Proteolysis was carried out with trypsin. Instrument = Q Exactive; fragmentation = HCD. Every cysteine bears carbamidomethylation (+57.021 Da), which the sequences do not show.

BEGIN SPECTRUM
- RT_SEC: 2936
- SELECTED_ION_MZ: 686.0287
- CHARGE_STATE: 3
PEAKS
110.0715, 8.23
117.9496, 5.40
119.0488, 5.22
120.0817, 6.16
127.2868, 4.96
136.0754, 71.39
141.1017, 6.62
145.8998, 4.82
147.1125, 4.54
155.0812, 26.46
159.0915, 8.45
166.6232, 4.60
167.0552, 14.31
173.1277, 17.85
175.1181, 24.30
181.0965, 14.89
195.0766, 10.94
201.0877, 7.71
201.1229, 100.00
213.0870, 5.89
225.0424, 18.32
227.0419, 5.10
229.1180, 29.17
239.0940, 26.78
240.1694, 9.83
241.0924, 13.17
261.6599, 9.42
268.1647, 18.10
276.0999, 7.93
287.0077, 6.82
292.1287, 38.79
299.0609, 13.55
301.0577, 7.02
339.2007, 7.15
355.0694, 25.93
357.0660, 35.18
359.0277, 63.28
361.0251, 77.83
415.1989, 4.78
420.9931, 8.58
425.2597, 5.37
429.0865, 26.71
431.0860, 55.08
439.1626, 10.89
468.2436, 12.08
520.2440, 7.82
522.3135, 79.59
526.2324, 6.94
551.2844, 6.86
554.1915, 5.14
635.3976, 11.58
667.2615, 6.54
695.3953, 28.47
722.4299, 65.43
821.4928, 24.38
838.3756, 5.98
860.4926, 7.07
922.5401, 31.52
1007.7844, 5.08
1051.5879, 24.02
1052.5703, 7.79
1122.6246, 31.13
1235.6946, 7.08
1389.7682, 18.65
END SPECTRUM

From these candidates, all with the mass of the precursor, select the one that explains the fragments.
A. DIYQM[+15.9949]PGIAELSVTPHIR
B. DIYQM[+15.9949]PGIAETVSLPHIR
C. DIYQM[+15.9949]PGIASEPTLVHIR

Choice B (DIYQM[+15.9949]PGIAETVSLPHIR). Ion matches (b and y): 13 for A, 15 for B and 9 for C.

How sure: high, 90%
Matched peaks: 175.1181 is y1, 425.2597 is y3, 522.3135 is y4, 261.6599 is y4++, 635.3976 is y5, 722.4299 is y6, 821.4928 is y7, 922.5401 is y8, 1051.5879 is y9, 1122.6246 is y10, 1235.6946 is y11, 1389.7682 is y13, 695.3953 is y13++, 229.1180 is b2, 520.2440 is b4, 201.1229 is a2, 155.0812 is internal PG, 201.0877 is internal AE, 268.1647 is internal PGI, 276.0999 is internal QM[+15.9949], 292.1287 is internal YQ, 339.2007 is internal PGIA, 415.1989 is internal M[+15.9949]PGI, 439.1626 is internal YQM[+15.9949], 468.2436 is internal PGIAE, 110.0715 is immonium H, 136.0754 is immonium Y